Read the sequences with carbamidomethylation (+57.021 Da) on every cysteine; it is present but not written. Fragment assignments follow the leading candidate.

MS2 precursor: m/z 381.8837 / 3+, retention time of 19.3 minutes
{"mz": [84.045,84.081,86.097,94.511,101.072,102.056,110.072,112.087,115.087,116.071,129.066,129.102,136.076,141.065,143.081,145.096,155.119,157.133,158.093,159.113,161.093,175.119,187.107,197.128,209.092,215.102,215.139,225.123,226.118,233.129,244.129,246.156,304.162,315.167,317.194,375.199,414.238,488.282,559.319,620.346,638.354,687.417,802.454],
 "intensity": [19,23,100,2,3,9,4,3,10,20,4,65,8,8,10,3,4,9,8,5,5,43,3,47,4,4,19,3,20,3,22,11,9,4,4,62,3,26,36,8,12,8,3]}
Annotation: 175.119: y1+ +R | 304.162: y2+ +E | 375.199: y3+ +A | 488.282: y4+ +I | 559.319: y5+ +A | 687.417: y6+ +K | 158.093: y1-NH3+ | 225.123: b2-H2O+ | 638.354: b6-H2O+ | 102.056: a1+ | 215.139: a2+ | 187.107: VD-CO internal | 215.102: VD internal | 244.129: DK internal | 315.167: DKA internal | 414.238: VDKA internal | 84.045: Imm-E-H2O | 84.081: Imm-K-NH3 | 86.097: Imm-L/I | 112.087: Imm-R-NH3
Leading candidate: ELVDKAIAER
How sure: 0.99
Modified residues: none; Molecular formula: C49H86N14O17; Precursor error: -0.2 ppm; Intensity explained: 62%; Cleavages seen: 6 of 9; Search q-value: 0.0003; Precursor neutral mass: 1142.629 Da; Stretches of unproven order: E1-D4

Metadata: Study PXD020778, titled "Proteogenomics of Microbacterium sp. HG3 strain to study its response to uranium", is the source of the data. Species: Microbacterium sp. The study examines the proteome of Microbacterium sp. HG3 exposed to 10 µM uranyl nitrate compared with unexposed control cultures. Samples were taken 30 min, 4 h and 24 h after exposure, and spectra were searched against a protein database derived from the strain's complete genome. Recorded for this sample: strain: HG3. Proteins were digested with trypsin. Run on Q Exactive HF.